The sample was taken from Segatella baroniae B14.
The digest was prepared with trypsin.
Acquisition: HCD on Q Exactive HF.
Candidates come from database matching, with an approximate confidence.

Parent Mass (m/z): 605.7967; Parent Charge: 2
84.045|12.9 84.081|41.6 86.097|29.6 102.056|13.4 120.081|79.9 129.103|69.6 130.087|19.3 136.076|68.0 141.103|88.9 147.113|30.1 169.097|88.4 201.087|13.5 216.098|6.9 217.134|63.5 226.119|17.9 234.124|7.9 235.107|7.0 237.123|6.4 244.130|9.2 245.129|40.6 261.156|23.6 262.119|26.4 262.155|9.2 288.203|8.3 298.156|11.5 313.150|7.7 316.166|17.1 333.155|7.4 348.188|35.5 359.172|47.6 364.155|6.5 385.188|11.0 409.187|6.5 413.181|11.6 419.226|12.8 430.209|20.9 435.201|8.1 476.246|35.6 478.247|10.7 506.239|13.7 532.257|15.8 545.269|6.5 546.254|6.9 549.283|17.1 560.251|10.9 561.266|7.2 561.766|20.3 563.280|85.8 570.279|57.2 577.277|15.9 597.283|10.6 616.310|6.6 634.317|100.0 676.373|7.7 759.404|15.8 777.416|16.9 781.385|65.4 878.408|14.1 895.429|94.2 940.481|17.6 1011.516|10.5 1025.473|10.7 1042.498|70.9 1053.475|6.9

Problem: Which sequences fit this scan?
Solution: APFNFASGASNK 99%

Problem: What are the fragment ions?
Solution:
- 634.32: y7
- 895.43: y9
- 141.10: a2
- 169.10: b2
- 563.28: y6
- 120.08: F immonium
- 1042.50: y10
- 129.10: y1-H2O
- 781.39: y8
- 217.13: int. PF-CO
- 570.28: y11²⁺
- 359.17: int. PFN
- 84.08: K-NH3 immonium
- 245.13: int. PF
- 476.25: y5
- 348.19: y3
- 147.11: y1
- 262.12: int. FN
- 261.16: y2
- 430.21: b4
- 561.77: y11-NH3²⁺
- 130.09: y1-NH3
- 316.17: b3
- 549.28: a5
- 577.28: b5
- 878.41: y9-NH3
- 506.24: int. PFNF
- 419.23: y4
- 413.18: b4-NH3
- 298.16: b3-H2O
- 560.25: b5-NH3
- 1025.47: y10-NH3
- 597.28: p-NH3²⁺
- 244.13: y2-NH3
- 234.12: int. FN-CO
- 333.16: int. NFA
- 216.10: int. ASG
- 546.25: y6-NH3
- 616.31: y7-H2O
- 545.27: y6-H2O
- 409.19: int. FNF

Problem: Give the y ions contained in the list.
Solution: y1, y2, y3, y4, y5, y6, y7, y8, y9, y10 and y11.